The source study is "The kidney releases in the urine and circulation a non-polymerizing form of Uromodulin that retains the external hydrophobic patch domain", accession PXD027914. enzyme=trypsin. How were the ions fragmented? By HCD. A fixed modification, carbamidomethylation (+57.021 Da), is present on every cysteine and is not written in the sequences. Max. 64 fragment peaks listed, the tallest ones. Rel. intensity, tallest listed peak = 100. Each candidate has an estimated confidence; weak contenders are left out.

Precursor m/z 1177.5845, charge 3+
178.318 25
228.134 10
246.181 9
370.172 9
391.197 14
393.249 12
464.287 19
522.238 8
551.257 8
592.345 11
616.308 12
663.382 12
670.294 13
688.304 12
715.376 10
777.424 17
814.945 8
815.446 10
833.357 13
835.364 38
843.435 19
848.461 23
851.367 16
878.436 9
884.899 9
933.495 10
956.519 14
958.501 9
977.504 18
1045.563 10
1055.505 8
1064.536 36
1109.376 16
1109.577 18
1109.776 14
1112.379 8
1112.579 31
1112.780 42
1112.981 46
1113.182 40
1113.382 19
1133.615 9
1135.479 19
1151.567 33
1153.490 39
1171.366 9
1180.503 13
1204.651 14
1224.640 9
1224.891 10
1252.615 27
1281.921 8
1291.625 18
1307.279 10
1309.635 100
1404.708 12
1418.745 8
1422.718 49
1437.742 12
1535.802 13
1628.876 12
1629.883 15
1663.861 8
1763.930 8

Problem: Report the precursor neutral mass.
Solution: The neutral mass is 3529.732 Da, from (m/z − 1.00728) × 3.

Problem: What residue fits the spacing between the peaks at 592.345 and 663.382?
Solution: It works out to 71.037, which fits alanine (A) (residue mass 71.037).

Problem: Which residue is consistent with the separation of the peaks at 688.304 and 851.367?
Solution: Measured gap 163.063 versus residue mass 163.063: a match to tyrosine (Y).

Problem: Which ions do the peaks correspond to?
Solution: {"1309.635": "y13", "1422.718": "y14", "1153.490": "b12", "1064.536": "y10", "1151.567": "y11", "1252.615": "y12", "848.461": "y8", "1135.479": "b12-H2O", "464.287": "y4", "1291.625": "y13-H2O", "977.504": "y9", "777.424": "y7", "851.367": "b9", "833.357": "b9-H2O", "1535.802": "y15", "670.294": "b8-H2O", "393.249": "y3", "663.382": "y6", "688.304": "b8", "1404.708": "y14-H2O", "616.308": "PTGNFV internal", "592.345": "y5", "228.134": "VQ internal", "246.181": "y2", "370.172": "PTGN internal", "1663.861": "y16"}

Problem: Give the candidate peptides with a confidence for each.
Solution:
  AGAAGSSWYSSQPTGNFVVQILGTSSEANAQAFVK, very high

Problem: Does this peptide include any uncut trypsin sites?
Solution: Missed cleavages: none.

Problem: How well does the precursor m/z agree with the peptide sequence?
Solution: Using the theoretical m/z of 1177.5777, one obtains an error of +5.7 ppm.